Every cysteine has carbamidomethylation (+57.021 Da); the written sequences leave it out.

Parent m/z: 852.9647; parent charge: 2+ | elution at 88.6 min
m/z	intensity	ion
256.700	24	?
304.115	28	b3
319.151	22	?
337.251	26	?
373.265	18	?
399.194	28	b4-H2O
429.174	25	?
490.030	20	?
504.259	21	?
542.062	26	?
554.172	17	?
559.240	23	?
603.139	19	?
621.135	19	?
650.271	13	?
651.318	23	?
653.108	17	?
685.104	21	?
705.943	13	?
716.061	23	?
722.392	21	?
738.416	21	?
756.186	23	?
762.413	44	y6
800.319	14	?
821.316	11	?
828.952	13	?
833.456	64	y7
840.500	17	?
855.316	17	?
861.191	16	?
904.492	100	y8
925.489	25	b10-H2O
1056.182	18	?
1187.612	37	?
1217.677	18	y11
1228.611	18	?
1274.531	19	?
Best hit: SDTIASLLAALM(ox)EVVR (strong)
Mods: oxidation on M12
Chemical formula: C73H129N19O25S
Calculated mass: 1703.9128 Da
Explained intensity: 33%
Bond coverage: 5 of 15
Observed mass: 1703.915 Da
Residues whose order the peaks leave open: S1-T3, I4-A5, S6-L8, L11-R16

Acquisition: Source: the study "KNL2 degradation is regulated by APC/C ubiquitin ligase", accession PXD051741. Biological source: Arabidopsis thaliana. Sample conditions: extract: IgG bead affinity purification, in-gel tryptic digest. The proteins underwent trypsin digestion. Analysis was carried out on maXis.